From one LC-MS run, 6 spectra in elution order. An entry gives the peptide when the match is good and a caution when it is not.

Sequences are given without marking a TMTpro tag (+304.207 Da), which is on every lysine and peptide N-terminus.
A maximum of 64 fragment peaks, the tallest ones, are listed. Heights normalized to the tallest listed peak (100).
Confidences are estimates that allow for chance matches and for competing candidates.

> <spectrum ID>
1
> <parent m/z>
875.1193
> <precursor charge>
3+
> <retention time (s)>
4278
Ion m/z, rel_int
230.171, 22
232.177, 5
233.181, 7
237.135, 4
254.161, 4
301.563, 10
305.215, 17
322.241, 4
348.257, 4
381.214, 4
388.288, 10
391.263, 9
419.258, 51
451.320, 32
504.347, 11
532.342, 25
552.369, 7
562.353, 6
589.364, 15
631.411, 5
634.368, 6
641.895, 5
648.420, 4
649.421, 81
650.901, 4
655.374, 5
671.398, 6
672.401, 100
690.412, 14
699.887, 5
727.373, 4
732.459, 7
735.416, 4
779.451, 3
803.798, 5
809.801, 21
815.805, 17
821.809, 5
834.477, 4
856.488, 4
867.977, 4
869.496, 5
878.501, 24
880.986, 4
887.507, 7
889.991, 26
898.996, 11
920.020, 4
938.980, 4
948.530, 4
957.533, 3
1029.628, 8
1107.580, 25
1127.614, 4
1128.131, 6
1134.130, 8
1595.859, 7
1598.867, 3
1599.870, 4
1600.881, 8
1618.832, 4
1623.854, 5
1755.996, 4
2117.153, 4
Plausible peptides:
  NLGT(ph)PTSSTPRPSIT(ph)PTK (75%)
  NLGTPT(ph)SSTPRPSIT(ph)PTK (15%)
The site of the modification is ambiguous.
Peak labels for the first candidate:
mz,ion
672.401,b4-H3PO4
649.421,y3
419.258,b1
451.320,y1
532.342,b2
878.501,y14-H3PO4++
305.215,intact tag
589.364,b3
504.347,a2
391.263,a1
1029.628,y7-H3PO4
552.369,y2
732.459,y4-H3PO4
641.895,y9-H3PO4++
699.887,b11-H3PO4++
631.411,y3-H2O
1127.614,y7
1755.996,y14-H3PO4
254.161,internal-PR
938.980,b15-H3PO4++
779.451,y12-H3PO4++
957.533,b7-H3PO4

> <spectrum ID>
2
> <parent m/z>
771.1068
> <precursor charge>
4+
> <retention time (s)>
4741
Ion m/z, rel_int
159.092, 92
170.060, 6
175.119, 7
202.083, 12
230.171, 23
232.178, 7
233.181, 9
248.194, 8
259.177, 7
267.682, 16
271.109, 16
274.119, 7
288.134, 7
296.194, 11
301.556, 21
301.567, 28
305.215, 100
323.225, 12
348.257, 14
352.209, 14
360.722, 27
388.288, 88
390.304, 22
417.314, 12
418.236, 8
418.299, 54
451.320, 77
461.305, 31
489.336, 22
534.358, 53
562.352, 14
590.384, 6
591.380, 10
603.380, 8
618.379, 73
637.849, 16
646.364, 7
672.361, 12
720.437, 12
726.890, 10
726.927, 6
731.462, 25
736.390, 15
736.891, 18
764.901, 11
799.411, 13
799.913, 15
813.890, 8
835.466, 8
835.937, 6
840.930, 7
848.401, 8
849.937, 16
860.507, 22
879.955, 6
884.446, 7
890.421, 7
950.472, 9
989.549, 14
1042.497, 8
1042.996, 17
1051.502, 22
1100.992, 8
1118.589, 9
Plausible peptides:
  IAELEEERS(ph)QGS(ph)TSNSDWM(ox)K (55%)
  IAELEEERS(ph)QGSTS(ph)NSDWM(ox)K (15%)
  IAELEEERS(ph)QGSTSNS(ph)DWM(ox)K (15%)
  IAELEEERS(ph)QGST(ph)SNSDWM(ox)K (5%)
The site of the modification is ambiguous.
Peak labels for the first candidate:
mz,ion
305.215,intact tag
159.092,imm. W
451.320,y1
618.379,b3
418.299,b1
534.358,y2-CH4SO
731.462,b4
860.507,b5
489.336,b2
390.304,a1
736.891,b10-H3PO4++ isotope
637.849,b8++
736.390,b10-H3PO4++
989.549,b6
720.437,y3-CH4SO
672.361,b9-H3PO4++
764.901,b11-H3PO4++
1118.589,b7
813.890,b11++
848.401,b12-H3PO4++
835.466,y4-CH4SO
590.384,a3

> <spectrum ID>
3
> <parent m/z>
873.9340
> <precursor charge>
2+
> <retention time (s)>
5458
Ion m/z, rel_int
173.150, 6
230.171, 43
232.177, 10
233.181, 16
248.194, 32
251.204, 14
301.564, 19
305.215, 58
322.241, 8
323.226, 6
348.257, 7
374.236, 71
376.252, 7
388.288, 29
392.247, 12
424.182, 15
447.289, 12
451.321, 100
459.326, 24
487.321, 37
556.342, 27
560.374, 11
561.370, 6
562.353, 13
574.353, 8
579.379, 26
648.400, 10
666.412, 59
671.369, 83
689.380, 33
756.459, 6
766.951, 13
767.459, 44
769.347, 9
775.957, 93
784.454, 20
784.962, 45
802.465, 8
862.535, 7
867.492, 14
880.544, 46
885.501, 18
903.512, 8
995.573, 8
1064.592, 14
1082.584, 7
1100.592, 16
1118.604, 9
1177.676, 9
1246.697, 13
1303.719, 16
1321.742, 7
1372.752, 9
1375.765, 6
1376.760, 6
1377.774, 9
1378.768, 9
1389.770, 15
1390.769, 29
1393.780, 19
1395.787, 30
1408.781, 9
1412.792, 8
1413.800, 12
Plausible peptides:
  S(ph)LS(ph)DLTSQK (65%)
  S(ph)LSDLTS(ph)QK (25%)
  S(ph)LSDLT(ph)SQK (10%)
The site of the modification is ambiguous.
Peak labels for the first candidate:
mz,ion
451.321,y1
666.412,y3
305.215,intact tag
880.544,y5
767.459,y4
487.321,b2-H3PO4
579.379,y2
1064.592,y7-H3PO4
562.353,y2-NH3
648.400,y3-H2O
1177.676,y8-H3PO4
769.347,b4-H3PO4
995.573,y6
862.535,y5-H2O
561.370,y2-H2O

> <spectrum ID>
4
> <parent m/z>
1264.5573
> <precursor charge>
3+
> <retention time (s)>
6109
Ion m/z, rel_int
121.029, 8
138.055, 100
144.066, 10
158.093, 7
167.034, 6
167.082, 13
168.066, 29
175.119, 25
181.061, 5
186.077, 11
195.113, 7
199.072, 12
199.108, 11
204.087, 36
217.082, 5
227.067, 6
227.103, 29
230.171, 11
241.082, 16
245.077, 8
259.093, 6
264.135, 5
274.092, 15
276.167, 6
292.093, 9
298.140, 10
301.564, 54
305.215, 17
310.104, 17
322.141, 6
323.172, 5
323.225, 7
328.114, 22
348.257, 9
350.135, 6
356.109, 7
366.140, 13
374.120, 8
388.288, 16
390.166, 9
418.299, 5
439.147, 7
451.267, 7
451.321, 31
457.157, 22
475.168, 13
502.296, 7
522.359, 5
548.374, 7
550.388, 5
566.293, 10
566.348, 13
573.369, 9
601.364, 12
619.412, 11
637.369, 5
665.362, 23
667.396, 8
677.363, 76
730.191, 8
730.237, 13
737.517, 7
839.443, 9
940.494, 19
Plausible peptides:
  M(ox)NVPET(ph)M(ox)NEVLDMSDDEGEDAITGDTDK (60%)
  M(ox)NVPETM(ox)NEVLDMS(ph)DDEGEDAITGDTDK (20%)
  M(ox)NVPETMNEVLDM(ox)S(ph)DDEGEDAITGDTDK (10%)
The site of the modification is ambiguous.
Peak labels for the first candidate:
mz,ion
451.321,y1
665.362,b3
940.494,y6
305.215,intact tag
566.348,y2
601.364,b3-CH4SO
566.293,b2
839.443,y5
667.396,y3
502.296,b2-CH4SO
637.369,a3

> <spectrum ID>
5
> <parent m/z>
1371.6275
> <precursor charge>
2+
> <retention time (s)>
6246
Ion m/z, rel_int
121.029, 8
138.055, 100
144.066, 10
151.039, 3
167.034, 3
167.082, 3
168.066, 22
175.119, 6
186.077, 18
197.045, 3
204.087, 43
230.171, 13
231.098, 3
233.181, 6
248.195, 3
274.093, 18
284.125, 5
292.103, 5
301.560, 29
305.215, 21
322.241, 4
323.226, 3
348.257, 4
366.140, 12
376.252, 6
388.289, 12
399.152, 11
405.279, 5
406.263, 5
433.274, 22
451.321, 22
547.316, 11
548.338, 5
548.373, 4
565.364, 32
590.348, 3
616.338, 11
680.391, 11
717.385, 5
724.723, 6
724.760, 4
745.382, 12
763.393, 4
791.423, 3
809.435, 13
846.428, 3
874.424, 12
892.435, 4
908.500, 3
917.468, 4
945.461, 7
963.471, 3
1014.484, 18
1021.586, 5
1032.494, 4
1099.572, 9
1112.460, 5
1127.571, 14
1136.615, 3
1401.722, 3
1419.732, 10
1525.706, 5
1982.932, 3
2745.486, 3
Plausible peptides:
  QNS(ph)EEAS(ph)LPGEDIVEDNK (99%)
PTMs: phosphorylation on S3 and phosphorylation on S7 | Stretches of unproven order: S3-L8, P9-E11
Peak labels:
mz,ion
565.364,y2
433.274,b1
451.321,y1
305.215,intact tag
809.435,y4
745.382,b4-H3PO4
874.424,b5-H3PO4
399.152,internal-PGED
680.391,y3
616.338,b3-H3PO4
547.316,b2
1419.732,y10
945.461,b6-H3PO4
405.279,a1
548.338,y2-NH3
1112.460,b7-H3PO4
1021.586,y6
284.125,internal-PGE
1136.615,y7
1401.722,y10-H2O
791.423,y4-H2O
908.500,y5

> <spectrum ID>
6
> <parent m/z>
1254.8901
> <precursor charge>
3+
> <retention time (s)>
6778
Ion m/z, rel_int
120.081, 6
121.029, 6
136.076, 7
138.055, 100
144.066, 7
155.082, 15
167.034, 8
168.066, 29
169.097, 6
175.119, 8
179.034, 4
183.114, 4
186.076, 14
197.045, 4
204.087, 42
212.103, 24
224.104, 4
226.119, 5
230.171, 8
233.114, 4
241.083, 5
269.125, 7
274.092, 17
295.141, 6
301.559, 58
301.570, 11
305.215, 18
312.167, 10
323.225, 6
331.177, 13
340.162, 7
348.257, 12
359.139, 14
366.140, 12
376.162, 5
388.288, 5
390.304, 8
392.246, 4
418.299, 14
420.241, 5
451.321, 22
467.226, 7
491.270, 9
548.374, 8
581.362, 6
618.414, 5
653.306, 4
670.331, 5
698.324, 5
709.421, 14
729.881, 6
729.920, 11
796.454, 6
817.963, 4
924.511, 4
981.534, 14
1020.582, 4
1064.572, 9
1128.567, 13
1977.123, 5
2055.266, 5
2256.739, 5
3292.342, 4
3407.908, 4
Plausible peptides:
  LYQSAGGM(ox)PGGM(ox)PGGFPGGGAPPSGGASS(ph)GPTIEEVD (20%)
  LYQSAGGM(ox)PGGM(ox)PGGFPGGGAPPSGGAS(ph)SGPTIEEVD (15%)
  LYQSAGGM(ox)PGGM(ox)PGGFPGGGAPPS(ph)GGASSGPTIEEVD (10%)
  LYQSAGGM(ox)PGGM(ox)PGGFPGGGAPPSGGASSGPT(ph)IEEVD (10%)
The site of the modification is ambiguous.
Peak labels for the first candidate:
mz,ion
305.215,intact tag
418.299,b1
981.534,b7
709.421,b3
1128.567,b8
1064.572,b8-CH4SO
390.304,a1
136.076,imm. Y
796.454,b4
581.362,b2
120.081,imm. F
924.511,b6
233.114,y2

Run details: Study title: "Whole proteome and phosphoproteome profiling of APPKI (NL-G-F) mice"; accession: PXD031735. The sample was prepared from Mus musculus. Recorded for this sample: material: brain. Digestion of the proteins employed trypsin. Mass spectrometer Q Exactive HF, fragmentation HCD.